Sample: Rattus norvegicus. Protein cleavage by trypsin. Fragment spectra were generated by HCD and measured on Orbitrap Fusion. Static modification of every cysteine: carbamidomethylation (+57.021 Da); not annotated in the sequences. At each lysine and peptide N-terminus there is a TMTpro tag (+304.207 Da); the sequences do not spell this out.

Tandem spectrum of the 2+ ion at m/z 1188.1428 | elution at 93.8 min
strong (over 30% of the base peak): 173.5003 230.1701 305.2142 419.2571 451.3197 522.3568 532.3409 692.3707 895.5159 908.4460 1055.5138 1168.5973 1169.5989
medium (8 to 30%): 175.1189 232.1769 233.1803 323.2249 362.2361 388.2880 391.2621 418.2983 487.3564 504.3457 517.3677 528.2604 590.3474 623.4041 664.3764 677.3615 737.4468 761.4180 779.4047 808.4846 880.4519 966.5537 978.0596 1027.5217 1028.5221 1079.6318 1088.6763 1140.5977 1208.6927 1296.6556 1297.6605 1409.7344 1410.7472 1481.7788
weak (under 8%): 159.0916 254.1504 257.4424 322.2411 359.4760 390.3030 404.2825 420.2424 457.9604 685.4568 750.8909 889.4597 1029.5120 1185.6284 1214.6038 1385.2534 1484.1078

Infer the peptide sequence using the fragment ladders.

From precursor m/z 1188.1428 and charge 2+, the neutral mass comes to 2374.271 Da.

y ions read from the C-terminal end; the starting point is water plus a proton (19.018):
y1 451.3197: +432.3019 = K(+304.21)
y2 522.3568: +71.0371 = A
y3 623.4041: +101.0473 = T
y4 737.4468: +114.0427 = N
y5 808.4846: +71.0378 = A
y6 895.5159: +87.0313 = S
y7 966.5537: +71.0378 = A
y8 1079.6318: +113.0781 = L/I
The gap from the last y ion to the whole peptide (MH+) is 1295.65, which corresponds to a gap, left open

b series from the N-terminal end, starting value H+ (1.007):
b1 419.2571: +418.2498 = N with the terminal +304.21
b2 532.3409: +113.0838 = L/I
b3 692.3707: +160.0298 = C(+57.02)
b4 779.4047: +87.0340 = S
b5 908.4460: +129.0413 = E
b6 1055.5138: +147.0678 = F
b7 1168.5973: +113.0835 = L/I
b8 1296.6556: +128.0583 = Q
b9 1409.7344: +113.0788 = L/I

The peptide NLCSEFLQLASANTAK is the match, with a theoretical mass of 2374.281 Da. The masses do not tell L from I, so that choice is not read from the ladders.

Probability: 0.99
Peak identities: 305.2142 cleaved tag, 391.2621 a1, 419.2571 b1, 451.3197 y1, 504.3457 a2, 522.3568 y2, 532.3409 b2, 623.4041 y3, 664.3764 a3, 692.3707 b3, 737.4468 y4, 779.4047 b4, 808.4846 y5, 880.4519 a5, 895.5159 y6, 908.4460 b5, 966.5537 y7, 1027.5217 a6, 1028.5221 a6 isotope, 1055.5138 b6, 1079.6318 y8, 1140.5977 a7, 1168.5973 b7, 1169.5989 b7 isotope, 1296.6556 b8, 1297.6605 b8 isotope, 1409.7344 b9, 1410.7472 b9 isotope